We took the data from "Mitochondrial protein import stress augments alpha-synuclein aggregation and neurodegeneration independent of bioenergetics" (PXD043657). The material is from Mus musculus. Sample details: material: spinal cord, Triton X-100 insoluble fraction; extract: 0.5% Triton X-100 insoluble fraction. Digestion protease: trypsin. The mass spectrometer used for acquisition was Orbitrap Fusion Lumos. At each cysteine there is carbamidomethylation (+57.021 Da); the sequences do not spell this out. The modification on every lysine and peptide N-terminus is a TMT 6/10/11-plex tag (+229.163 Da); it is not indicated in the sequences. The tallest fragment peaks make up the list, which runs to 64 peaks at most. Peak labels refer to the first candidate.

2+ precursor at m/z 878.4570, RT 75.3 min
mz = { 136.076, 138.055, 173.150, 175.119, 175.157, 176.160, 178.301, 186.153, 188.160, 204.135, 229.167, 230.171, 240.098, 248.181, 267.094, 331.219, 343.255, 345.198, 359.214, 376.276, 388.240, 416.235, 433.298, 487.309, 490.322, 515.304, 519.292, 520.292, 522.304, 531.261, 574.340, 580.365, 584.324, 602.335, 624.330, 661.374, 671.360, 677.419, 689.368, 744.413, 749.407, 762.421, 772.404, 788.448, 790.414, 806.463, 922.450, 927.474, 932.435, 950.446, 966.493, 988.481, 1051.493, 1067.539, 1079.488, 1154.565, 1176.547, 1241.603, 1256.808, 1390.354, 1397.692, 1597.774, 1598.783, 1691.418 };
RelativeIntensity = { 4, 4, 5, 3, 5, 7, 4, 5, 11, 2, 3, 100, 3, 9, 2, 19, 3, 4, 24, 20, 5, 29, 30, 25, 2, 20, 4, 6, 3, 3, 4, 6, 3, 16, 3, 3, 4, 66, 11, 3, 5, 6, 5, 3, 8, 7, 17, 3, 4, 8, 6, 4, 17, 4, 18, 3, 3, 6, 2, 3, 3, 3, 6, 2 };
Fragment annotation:
230.171 whole tag
331.219 a1
359.214 b1
376.276 y1
388.240 a2
416.235 b2
433.298 y2
487.309 a3
515.304 b3
574.340 a4
580.365 y3
584.324 b4-H2O
602.335 b4
661.374 a5
671.360 b5-H2O
677.419 y4
689.368 b5
762.421 a6
772.404 b6-H2O
788.448 y5-H2O
790.414 b6
806.463 y5
922.450 a7
932.435 b7-H2O
950.446 b7
966.493 y6
1051.493 a8
1067.539 y7
1079.488 b8
1154.565 y8
1176.547 b9
1241.603 y9
1397.692 y11
Sequences that fit:
  EGVSSTCEPFGK | almost certain, 99%
Molecular formula: C70[13C]8H124N16[15N]2O25S
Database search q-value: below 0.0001
Protein match: Synaptosomal-associated protein 47 (Snap47, Q8R570)
Position in protein: 194-205
Stretches of unproven order: none